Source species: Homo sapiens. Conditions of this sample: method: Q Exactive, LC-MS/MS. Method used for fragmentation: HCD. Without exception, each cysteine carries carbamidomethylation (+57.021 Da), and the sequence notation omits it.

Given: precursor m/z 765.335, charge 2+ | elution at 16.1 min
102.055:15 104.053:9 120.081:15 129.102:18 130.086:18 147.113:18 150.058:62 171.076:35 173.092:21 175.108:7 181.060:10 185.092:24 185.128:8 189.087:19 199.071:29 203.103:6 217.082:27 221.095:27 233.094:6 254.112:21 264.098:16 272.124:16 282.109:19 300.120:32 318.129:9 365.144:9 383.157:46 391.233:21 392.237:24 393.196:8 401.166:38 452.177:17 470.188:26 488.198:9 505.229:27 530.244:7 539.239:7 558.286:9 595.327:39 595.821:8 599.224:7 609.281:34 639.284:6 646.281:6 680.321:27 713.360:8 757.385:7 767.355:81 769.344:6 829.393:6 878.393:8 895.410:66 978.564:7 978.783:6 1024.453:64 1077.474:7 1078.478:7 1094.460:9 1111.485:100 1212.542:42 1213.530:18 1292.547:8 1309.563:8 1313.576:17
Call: ESTTSEQSARMTAM
Match probability: 99%
Modified residues: none
Chemical formula: C58H100N18O26S2
Intensity explained: 63%
Backbone bonds with an ion: 11 of 13
Species: Homo sapiens
Precursor neutral mass: 1528.655 Da
Order not shown by the fragments: E1-S2, M11-T12
Peak assignments:
102.055 15 a1
104.053 9 Imm-M
120.081 15 unknown
129.102 18 unknown
130.086 18 unknown
147.113 18 unknown
150.058 62 y1
171.076 35 unknown
173.092 21 internal TA
175.108 7 internal TT-CO
181.060 10 unknown
185.092 24 internal TT-H2O
185.128 8 unknown
189.087 19 a2
199.071 29 b2-H2O
203.103 6 internal TT
217.082 27 b2
221.095 27 y2
233.094 6 internal MT
254.112 21 unknown
264.098 16 unknown
272.124 16 unknown
282.109 19 unknown
300.120 32 b3-H2O
318.129 9 b3
365.144 9 unknown
383.157 46 unknown
391.233 21 unknown
392.237 24 unknown
393.196 8 unknown
401.166 38 b4-H2O
452.177 17 unknown
470.188 26 unknown
488.198 9 b5-H2O
505.229 27 unknown
530.244 7 b10-H2O 2+
539.239 7 b10 2+
558.286 9 unknown
595.327 39 unknown
595.821 8 unknown
599.224 7 unknown
609.281 34 y5
639.284 6 unknown
646.281 6 b12-H2O 2+
680.321 27 y6
713.360 8 unknown
757.385 7 unknown
767.355 81 y7
769.344 6 unknown
829.393 6 unknown
878.393 8 y8-NH3
895.410 66 y8
978.564 7 unknown
978.783 6 unknown
1024.453 64 y9
1077.474 7 b10
1078.478 7 b10 iso1
1094.460 9 y10-NH3
1111.485 100 y10
1212.542 42 y11
1213.530 18 unknown
1292.547 8 b12-NH3
1309.563 8 b12
1313.576 17 y12